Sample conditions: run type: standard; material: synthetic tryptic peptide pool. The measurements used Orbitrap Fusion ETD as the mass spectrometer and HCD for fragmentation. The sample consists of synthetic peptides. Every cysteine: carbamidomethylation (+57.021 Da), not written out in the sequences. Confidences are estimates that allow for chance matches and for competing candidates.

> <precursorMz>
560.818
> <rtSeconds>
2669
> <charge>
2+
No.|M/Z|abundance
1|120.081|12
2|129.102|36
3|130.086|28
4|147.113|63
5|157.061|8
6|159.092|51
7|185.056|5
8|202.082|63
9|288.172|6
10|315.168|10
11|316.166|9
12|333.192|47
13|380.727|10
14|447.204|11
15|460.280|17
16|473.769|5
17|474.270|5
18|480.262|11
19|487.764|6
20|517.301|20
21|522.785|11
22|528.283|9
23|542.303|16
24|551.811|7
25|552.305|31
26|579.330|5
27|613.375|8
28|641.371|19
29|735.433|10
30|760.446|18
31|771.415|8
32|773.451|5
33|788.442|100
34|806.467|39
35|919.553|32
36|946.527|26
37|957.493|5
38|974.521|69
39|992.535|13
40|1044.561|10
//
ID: SNLARVFWK
Reliability: 99%
Modifications: none; Chemical formula: C53H81N15O12; Cleavages seen: 8 of 8; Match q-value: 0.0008; Neutral mass: 1119.621 Da; Residues the ladder does not order: none
Explained peaks: 120.081 is F immonium, 129.102 is y1-H2O, 130.086 is y1-NH3, 147.113 is y1, 159.092 is W immonium, 185.056 is b2-NH3, 202.082 is b2, 315.168 is b3, 316.166 is y2-NH3, 333.192 is y2, 460.280 is y7^2, 480.262 is y3, 487.764 is b8^2, 517.301 is y8^2, 542.303 is b5, 551.811 is p-H2O^2, 552.305 is p-NH3^2, 579.330 is y4, 613.375 is a6, 641.371 is b6, 735.433 is y5, 760.446 is a7, 771.415 is b7-NH3, 788.442 is b7, 806.467 is y6, 919.553 is y7, 946.527 is a8, 957.493 is b8-NH3, 974.521 is b8